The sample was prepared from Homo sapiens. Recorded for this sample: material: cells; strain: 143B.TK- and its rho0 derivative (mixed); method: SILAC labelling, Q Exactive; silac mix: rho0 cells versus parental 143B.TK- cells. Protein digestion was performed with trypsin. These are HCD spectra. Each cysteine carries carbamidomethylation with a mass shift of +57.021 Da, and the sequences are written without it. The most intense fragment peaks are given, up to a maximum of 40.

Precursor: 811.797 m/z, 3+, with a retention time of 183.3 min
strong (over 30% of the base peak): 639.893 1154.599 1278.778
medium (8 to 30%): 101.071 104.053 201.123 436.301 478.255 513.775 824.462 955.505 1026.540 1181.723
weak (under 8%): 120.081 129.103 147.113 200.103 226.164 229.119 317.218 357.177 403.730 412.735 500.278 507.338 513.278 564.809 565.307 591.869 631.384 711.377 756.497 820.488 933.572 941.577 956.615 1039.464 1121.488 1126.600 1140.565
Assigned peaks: 147.113 y1 +K, 317.218 y3 +AV, 756.497 y7, 956.615 y9 +TV, 1181.723 y11 +PQ, 1278.778 y12 +P, 639.893 y12^2, 513.278 b4, 711.377 b6 +PT, 824.462 b7 +L, 412.735 b7^2, 955.505 b8 +M, 478.255 b8^2, 1026.540 b9 +A, 513.775 b9^2, 1154.599 b10 +Q, 129.103 y1-18, 631.384 y12-17^2, 403.730 b7-18^2, 1126.600 a10, 200.103 int(AQ), 201.123 int(TV), 101.071 imm Q, 104.053 imm M
Proposed peptides:
1. DRQLPTLMAQPPQTVVQVLAVK isolated at M+1, probable
Formula: C108H186N30O31S; Theoretical neutral mass: 2431.3621 Da; Intensity explained: 83%; Bonds covered: 11 of 21; Protein's organism: Homo sapiens